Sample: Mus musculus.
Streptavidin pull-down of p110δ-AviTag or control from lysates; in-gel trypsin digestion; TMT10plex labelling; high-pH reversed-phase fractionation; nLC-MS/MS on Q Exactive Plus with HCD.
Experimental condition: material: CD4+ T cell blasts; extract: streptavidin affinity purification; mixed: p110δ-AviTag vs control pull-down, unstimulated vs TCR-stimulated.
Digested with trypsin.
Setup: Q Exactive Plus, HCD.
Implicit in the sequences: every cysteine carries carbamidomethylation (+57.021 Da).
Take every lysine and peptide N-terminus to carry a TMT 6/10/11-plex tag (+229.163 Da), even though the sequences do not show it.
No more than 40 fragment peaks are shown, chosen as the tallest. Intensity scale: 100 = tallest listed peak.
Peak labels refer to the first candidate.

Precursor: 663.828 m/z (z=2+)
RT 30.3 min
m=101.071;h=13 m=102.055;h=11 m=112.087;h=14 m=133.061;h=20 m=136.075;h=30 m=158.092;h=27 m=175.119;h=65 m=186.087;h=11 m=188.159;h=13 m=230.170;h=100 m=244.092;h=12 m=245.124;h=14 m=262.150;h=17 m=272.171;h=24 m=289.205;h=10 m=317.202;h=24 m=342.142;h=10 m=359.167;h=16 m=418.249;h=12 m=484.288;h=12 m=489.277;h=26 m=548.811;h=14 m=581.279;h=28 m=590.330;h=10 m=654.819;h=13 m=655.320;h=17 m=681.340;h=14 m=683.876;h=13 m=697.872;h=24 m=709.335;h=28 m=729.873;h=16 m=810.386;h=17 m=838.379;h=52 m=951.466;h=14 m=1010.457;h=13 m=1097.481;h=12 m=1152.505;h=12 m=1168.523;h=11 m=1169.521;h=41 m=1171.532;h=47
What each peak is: 175.12 [y1 +R], 262.15 [y2 +S], 489.28 [y4 +LN], 1010.46 [y8], 317.20 [b1 +S], 418.25 [b2 +T], 581.28 [b3 +M(diox)], 709.34 [b4 +Q], 838.38 [b5 +E], 951.47 [b6 +L], 158.09 [y1-17], 245.12 [y2-17], 359.17 [y3-17], 289.21 [a1], 681.34 [a4], 810.39 [a5], 654.82 [p-18(2+)], 655.32 [p-17(2+)], 101.07 [imm Q], 102.06 [imm E], 112.09 [imm R-17], 230.17 [tag ion]
Rank 1: STM(diox)QELNSR
Match confidence: 0.90
Modifications: dioxidation on M3 | Formula: C49[13C]4H92N15[15N]O21S | Theoretical neutral mass: 1325.6448 Da | Organism: Homo sapiens | Observed mass: 1325.641 Da | Residues the ladder does not order: none